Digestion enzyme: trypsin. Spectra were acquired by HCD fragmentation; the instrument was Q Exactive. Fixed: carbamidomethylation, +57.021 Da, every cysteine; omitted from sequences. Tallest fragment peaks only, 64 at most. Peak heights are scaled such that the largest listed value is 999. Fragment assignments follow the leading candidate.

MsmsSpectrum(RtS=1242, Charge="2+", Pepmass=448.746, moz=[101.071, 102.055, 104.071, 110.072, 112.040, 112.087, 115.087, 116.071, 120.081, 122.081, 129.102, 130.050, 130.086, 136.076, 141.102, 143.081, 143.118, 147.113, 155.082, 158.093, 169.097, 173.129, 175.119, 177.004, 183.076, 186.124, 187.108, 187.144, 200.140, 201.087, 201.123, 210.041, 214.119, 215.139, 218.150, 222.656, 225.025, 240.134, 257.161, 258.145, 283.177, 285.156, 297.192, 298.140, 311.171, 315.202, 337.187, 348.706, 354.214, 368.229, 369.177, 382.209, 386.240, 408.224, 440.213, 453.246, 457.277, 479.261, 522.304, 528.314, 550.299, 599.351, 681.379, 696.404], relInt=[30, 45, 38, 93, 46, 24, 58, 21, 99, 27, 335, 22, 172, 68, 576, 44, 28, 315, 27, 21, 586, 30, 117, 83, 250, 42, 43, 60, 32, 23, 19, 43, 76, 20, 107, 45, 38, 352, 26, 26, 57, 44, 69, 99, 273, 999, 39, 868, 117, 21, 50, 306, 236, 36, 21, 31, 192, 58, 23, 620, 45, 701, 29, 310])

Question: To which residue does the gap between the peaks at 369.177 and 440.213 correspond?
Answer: Peak-to-peak difference 71.036; matches alanine (A), residue mass 71.037.

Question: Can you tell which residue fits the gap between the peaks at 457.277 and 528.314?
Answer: It works out to 71.037, which fits alanine (A) (residue mass 71.037).

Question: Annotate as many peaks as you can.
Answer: 147.113 -> y1 +K, 218.150 -> y2 +A, 315.202 -> y3 +P, 386.240 -> y4 +A, 457.277 -> y5 +A, 528.314 -> y6 +A, 599.351 -> y7 +A, 696.404 -> y8 +P, 348.706 -> y8++, 130.050 -> b1 +(ac)-S, 201.087 -> b2 +A, 298.140 -> b3 +P, 369.177 -> b4 +A, 440.213 -> b5 +A, 129.102 -> y1-H2O, 130.086 -> y1-NH3, 200.140 -> y2-H2O, 201.123 -> y2-NH3, 297.192 -> y3-H2O, 368.229 -> y4-H2O, 183.076 -> b2-H2O, 102.055 -> a1, 115.087 -> internal-AA-CO, 141.102 -> internal-AP-CO, 143.081 -> internal-AA, 169.097 -> internal-AP, 214.119 -> internal-AAA, 240.134 -> internal-APA, 285.156 -> internal-AAAA, 311.171 -> internal-APAA, 382.209 -> internal-PAAAA, 479.261 -> internal-PAAAAP

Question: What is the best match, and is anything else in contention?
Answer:
#1 (ac)-SAPAAAAPAK 0.99